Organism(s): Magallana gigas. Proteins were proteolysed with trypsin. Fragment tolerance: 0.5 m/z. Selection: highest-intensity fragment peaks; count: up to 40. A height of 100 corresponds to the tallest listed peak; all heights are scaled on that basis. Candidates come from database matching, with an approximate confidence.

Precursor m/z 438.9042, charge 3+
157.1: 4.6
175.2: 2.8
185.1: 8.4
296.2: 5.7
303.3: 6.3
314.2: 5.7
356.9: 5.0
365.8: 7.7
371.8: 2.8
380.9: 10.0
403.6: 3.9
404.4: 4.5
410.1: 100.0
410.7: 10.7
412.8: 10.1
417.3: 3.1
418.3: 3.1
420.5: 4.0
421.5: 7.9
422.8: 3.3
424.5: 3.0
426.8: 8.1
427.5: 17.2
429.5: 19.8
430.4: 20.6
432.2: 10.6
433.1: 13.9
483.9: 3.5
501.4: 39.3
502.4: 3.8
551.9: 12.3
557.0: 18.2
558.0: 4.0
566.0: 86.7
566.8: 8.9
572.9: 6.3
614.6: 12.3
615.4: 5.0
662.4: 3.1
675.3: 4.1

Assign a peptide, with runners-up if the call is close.
SPELQTNLEKR (confidence 99%)

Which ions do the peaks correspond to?
175.2 y1 | 185.1 b2 | 296.2 b3-H2O | 303.3 y2 | 314.2 b3 | 380.9 y6²⁺ | 410.1 y10³⁺ | 432.2 y3 | 501.4 y8²⁺ | 557.0 y9-H2O²⁺ | 566.0 y9²⁺ | 614.6 y10²⁺

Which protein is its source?
Mitochondrial proton/calcium exchanger protein (A0A8W8IU57), residues 734 to 744; the same sequence is also encoded elsewhere (other genes: 3).